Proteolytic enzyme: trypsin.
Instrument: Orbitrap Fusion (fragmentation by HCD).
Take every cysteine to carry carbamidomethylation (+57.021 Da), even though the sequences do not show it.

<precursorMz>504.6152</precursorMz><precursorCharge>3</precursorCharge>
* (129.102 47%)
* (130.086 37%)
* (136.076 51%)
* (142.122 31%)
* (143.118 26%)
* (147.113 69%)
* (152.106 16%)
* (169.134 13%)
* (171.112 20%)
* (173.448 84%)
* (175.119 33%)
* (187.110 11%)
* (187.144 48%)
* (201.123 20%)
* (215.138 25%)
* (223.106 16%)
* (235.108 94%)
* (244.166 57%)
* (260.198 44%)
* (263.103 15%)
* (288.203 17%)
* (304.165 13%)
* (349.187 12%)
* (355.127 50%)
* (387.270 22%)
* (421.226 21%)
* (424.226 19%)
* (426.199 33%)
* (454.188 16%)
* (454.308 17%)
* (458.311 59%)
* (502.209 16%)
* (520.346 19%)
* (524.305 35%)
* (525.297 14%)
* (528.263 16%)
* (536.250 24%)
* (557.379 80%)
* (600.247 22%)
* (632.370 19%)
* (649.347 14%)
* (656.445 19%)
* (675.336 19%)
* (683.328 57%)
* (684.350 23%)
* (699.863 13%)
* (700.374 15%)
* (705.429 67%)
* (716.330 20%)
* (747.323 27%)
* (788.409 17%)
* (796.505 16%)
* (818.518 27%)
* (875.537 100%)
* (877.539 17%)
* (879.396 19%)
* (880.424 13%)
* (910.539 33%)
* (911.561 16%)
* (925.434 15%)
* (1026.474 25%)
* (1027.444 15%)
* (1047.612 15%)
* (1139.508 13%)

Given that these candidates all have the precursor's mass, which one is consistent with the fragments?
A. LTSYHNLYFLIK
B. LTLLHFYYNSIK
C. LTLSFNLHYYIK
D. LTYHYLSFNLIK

A fits best.

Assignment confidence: high
Fragment matches:
129.102  y1-H2O
130.086  y1-NH3
136.076  immonium Y
147.113  y1
187.144  y3++
215.138  b2
260.198  y2
424.226  int LYF
520.346  y4
524.305  y8++
649.347  y10++
699.863  y11++
716.330  b6
796.505  y6
910.539  y7
1047.612  y8